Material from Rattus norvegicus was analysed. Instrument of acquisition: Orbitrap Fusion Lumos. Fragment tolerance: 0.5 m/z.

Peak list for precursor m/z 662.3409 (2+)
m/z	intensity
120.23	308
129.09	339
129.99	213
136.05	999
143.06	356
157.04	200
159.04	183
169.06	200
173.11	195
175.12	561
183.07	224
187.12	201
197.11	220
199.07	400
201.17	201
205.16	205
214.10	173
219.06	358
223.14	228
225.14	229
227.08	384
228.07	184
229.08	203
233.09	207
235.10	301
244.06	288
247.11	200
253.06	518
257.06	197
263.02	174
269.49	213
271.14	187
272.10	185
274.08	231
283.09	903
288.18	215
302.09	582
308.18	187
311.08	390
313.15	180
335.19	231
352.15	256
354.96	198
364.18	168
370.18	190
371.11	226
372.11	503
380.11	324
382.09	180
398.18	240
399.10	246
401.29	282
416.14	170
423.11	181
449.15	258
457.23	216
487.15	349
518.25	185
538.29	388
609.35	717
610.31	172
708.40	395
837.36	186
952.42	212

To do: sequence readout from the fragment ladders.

At charge 2+, a precursor m/z of 662.3409 gives a neutral mass of 1322.667 Da.

y ladder, starting at 19.018 for water plus a proton, read from the C-terminus:
y1 175.12: +156.10 = R
y2 288.18: +113.06 = L/I
y3 401.29: +113.11 = L/I
y4 538.29: +137.00 = H
y5 609.35: +71.06 = A
y6 708.40: +99.05 = V
y7 837.36: +128.96 = E
y8 952.42: +115.06 = D
Last y ion to whole peptide (MH+): 371.25 = a gap of unknown composition

b-ion ladder, read starting at the N-terminus, from a single proton (1.007):
b2 225.14: +224.13 = tentatively H + S, order unknown
b3 372.11: +146.97 = a mass that would fit F, or M(+15.99)
b4 487.15: +115.04 = D

Combined: <gap 224.13><gap 146.97>DEVAHLLR. These steps give only the mass of each gap. Any L could be I.

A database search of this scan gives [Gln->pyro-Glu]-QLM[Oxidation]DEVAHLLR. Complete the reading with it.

[Gln->pyro-Glu]-QL weighs 224.116, for the gap of 224.13.
M[Oxidation] weighs 147.035, for the gap of 146.97.
Whole peptide: calculated 1322.665 Da, measured 1322.667.

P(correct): 0.99
Fragment ions:
| m/z | ion |
|---|---|
| 157.04 | y1-H2O |
| 175.12 | y1 |
| 197.11 | a2 |
| 225.14 | b2 |
| 271.14 | y2-NH3 |
| 288.18 | y2 |
| 354.96 | y6^2+ or b3-NH3 |
| 372.11 | b3 |
| 401.29 | y3 |
| 487.15 | b4 |
| 538.29 | y4 |
| 609.35 | y5 |
| 610.31 | y5 M+1 |
| 708.40 | y6 |
| 837.36 | y7 |
| 952.42 | y8 |